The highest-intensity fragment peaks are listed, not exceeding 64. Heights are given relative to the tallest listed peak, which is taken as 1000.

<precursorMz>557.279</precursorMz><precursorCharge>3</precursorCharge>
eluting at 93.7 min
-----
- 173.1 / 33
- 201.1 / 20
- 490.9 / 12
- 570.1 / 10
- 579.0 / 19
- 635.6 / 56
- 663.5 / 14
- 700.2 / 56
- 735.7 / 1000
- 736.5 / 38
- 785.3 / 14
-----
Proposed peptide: TVAELQEMIHLRDD [90%]
Modifications: none
Molecular formula: C70H116N20O25S
Theoretical neutral mass: 1668.8141 Da
Intensity explained: 92%
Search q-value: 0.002
Organism: Haloferax volcanii
Measured neutral mass: 1668.815 Da
Specificity: one end was not made by the enzyme
Matched peaks:
173.1 → a2
201.1 → b2
635.6 → y10++
700.2 → y11++
735.7 → y12++

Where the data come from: organism=Haloferax volcanii. Sample details: material: cytoplasmic extract, nickel affinity eluate; extract: His6-tag co-affinity isolation, tryptic digest. Proteins were subjected to digestion with trypsin. How were the spectra acquired? On LTQ Orbitrap Velos, using CID. Fragment masses are of low resolution, good to about 0.5 m/z.